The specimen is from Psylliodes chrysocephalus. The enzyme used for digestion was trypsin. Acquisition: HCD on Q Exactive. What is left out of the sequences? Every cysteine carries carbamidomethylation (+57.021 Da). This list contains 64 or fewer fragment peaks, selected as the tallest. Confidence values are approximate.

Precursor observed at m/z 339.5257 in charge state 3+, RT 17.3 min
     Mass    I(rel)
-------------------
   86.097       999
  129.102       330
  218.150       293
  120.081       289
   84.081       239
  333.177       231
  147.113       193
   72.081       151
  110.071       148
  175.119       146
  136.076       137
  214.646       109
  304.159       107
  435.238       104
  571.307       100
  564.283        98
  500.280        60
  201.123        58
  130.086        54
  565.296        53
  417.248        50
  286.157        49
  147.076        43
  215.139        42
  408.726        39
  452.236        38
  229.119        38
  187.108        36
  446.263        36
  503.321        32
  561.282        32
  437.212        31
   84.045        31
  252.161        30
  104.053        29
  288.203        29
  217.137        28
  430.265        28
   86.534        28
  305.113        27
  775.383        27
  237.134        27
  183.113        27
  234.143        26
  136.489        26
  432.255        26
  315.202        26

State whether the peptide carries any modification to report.
The answer is no.

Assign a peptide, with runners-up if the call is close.
LKDVDIDAK
Estimated probability: 0.99

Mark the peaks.
imm V (72.081); imm K-NH3 (84.081); imm L/I (86.097); y1-H2O (129.102); y1-NH3 (130.086); y1 (147.113); y2-NH3 (201.123); y2 (218.150); internal DI (229.119); b5 2+ (286.157); y3 (333.177); y4 (446.263); y8 2+ (452.236); y5 (561.282); b5 (571.307); y7 (775.383)

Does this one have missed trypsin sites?
Yes, 1: after K2.

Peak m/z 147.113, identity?
You are looking at y1 at m/z 147.113, which corresponds to the last residue (K), charge 1+.